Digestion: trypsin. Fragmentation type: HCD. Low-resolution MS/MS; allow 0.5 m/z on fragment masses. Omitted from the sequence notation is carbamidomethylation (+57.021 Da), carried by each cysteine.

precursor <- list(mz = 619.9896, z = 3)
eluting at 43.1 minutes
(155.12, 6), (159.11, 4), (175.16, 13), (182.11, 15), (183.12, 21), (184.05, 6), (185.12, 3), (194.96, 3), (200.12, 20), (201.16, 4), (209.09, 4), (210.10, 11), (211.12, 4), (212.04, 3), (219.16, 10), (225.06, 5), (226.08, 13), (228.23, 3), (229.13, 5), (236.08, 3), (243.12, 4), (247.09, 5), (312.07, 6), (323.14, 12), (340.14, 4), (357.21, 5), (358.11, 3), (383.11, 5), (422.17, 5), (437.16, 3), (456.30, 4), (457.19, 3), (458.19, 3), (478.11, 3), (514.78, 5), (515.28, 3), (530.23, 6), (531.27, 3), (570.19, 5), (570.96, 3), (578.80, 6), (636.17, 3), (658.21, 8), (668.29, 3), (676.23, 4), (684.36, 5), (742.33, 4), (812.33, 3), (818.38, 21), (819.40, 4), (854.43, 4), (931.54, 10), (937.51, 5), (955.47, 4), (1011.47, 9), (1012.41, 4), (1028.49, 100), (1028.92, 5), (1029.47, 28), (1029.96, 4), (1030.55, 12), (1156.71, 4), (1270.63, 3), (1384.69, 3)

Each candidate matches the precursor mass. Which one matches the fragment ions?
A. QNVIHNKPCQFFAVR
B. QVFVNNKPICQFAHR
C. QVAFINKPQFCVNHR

Option B: QVFVNNKPICQFAHR. Matched fragment ions of the b and y series: 4 for A, 16 for B and 3 for C.

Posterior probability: 99%
Identified fragments: 175.16 = y1 | 200.12 = a2 | 210.10 = b2-18 | 228.23 = b2 | 312.07 = y2 | 357.21 = b3-18 | 383.11 = y3 | 514.78 = y8^2 | 530.23 = y4 | 531.27 = y4 iso1 | 578.80 = y9^2 | 658.21 = y5 | 742.33 = y12^2 | 818.38 = y6 | 819.40 = y6 iso1 | 931.54 = y7 | 1011.47 = y8-17 | 1012.41 = y8-17 iso1 | 1028.49 = y8 | 1156.71 = y9 | 1270.63 = y10 | 1384.69 = y11